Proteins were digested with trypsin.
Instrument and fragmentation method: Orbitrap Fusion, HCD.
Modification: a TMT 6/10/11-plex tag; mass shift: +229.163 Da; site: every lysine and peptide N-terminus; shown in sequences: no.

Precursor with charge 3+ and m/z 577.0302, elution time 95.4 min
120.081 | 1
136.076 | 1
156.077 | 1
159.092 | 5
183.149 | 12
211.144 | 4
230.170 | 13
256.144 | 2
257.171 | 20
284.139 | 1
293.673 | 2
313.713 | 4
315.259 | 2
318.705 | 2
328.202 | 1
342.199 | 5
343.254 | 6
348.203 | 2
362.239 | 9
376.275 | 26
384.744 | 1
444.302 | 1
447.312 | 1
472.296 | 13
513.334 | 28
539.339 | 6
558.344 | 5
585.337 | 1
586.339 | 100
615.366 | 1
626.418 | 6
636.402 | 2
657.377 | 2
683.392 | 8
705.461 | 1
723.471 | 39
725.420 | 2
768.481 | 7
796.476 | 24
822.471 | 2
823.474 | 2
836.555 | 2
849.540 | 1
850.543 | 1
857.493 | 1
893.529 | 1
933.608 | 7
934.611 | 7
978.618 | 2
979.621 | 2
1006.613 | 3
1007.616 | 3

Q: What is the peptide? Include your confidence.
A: LENPLPIPLHK (confidence 99%)

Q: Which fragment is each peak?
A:
376.275,y1
513.334,y2
257.171,y2++
626.418,y3
313.713,y3++
723.471,y4
362.239,y4++
836.555,y5
933.608,y6
343.254,b1
472.296,b2
586.339,b3
683.392,b4
796.476,b5
893.529,b6
1006.613,b7
705.461,y4-H2O
315.259,a1
444.302,a2
558.344,a3
768.481,a5
978.618,a7
183.149,internal-PL-CO
211.144,internal-PL
348.203,internal-PLH
230.170,intact tag
934.611,y6 M+1
979.621,a7 M+1
1007.616,b7 M+1

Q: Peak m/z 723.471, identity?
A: That peak, m/z 723.471, is y4: the last 4 residues (PLHK), charge 1+.

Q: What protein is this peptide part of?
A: protein-glutamine gamma-glutamyltransferase (Tg, Q9VLU2), residues 675 to 685 (shared; other genes: 1).